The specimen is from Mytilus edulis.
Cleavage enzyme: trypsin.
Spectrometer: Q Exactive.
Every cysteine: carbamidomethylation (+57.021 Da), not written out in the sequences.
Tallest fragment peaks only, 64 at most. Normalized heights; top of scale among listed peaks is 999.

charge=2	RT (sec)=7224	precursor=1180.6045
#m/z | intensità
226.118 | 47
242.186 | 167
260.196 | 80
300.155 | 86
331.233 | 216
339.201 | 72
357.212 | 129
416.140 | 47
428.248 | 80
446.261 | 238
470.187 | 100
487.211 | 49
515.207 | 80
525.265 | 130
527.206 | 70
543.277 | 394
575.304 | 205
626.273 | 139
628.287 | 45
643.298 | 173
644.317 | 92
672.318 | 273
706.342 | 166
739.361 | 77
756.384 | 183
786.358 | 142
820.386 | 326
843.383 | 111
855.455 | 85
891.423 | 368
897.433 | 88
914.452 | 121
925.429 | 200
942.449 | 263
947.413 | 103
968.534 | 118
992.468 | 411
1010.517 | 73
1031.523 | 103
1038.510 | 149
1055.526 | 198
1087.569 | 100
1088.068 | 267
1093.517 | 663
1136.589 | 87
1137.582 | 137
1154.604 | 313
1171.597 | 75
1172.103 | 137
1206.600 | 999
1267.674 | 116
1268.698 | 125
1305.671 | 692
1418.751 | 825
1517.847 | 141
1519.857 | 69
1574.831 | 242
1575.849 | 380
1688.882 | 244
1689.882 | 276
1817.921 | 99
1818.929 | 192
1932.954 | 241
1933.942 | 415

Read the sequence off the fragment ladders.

Precursor neutral mass is 2359.194 Da (m/z 1180.6045, charge state 2+).

y ladder, read from the C-terminal end, beginning with water plus a proton (19.018):
y2 260.196: +241.178 = maybe K + L/I; order not shown
y3 331.233: +71.037 = A
y4 446.261: +115.028 = D
y5 575.304: +129.043 = E
y6 706.342: +131.038 = M
y7 820.386: +114.044 = N
y8 891.423: +71.037 = A
y9 992.468: +101.045 = T
y10 1093.517: +101.049 = T
y11 1206.600: +113.083 = L/I
y12 1305.671: +99.071 = V
y13 1418.751: +113.080 = L/I
y15 1574.831: +156.080 = maybe G + V; order not shown
y16 1688.882: +114.051 = N
y17 1817.921: +129.039 = E
y18 1932.954: +115.033 = D
Difference between MH+ and the last y ion: 427.25 = a gap (residues unknown)

b-ion ladder, read starting at the N-terminus, from a single proton (1.007):
b(n) 300.155: +299.148 = maybe L/I + W; order not shown
b(n) 428.248: +128.093 = K
b(n) 543.277: +115.029 = D
b(n) 672.318: +129.041 = E
b(n) 786.358: +114.040 = N
b(n) 843.383: +57.025 = G
b(n) 942.449: +99.066 = V
b(n) 1055.526: +113.077 = L/I
b(n) 1154.604: +99.078 = V
b(n) 1267.674: +113.070 = L/I

So far the sequence reads <299.148>KDENGVLVLTTANMEDA<241.178>, with masses in place of the unread parts. Leu and Ile weigh the same, so both are written L.

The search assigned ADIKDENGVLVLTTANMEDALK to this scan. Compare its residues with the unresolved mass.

299.148: ADI, 299.148 by calculation
241.178: LK, 241.179 by calculation
Its calculated mass is 2359.194 Da, and the precursor gives 2359.194.

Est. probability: 0.99
Assignments: 260.196 (y2) | 331.233 (y3) | 446.261 (y4) | 575.304 (y5) | 706.342 (y6) | 820.386 (y7) | 891.423 (y8) | 992.468 (y9) | 1093.517 (y10) | 1206.600 (y11) | 1305.671 (y12) | 1418.751 (y13) | 1574.831 (y15) | 1688.882 (y16) | 1817.921 (y17) | 1932.954 (y18) | 1087.569 (y20²⁺) | 300.155 (b3) | 428.248 (b4) | 543.277 (b5) | 672.318 (b6) | 786.358 (b7) | 843.383 (b8) | 942.449 (b9) | 1055.526 (b10) | 1154.604 (b11) | 1267.674 (b12) | 242.186 (y2-H2O) | 525.265 (b5-H2O) | 925.429 (b9-NH3) | 1038.510 (b10-NH3) | 1136.589 (b11-H2O) | 1137.582 (b11-NH3) | 914.452 (a9) | 1171.597 (p-H2O²⁺) | 357.212 (int. DIK) | 416.140 (int. DENG) | 487.211 (int. KDEN) | 1172.103 (p-H2O²⁺ M+1) | 1689.882 (y16 M+1) | 1818.929 (y17 M+1) | 1933.942 (y18 M+1)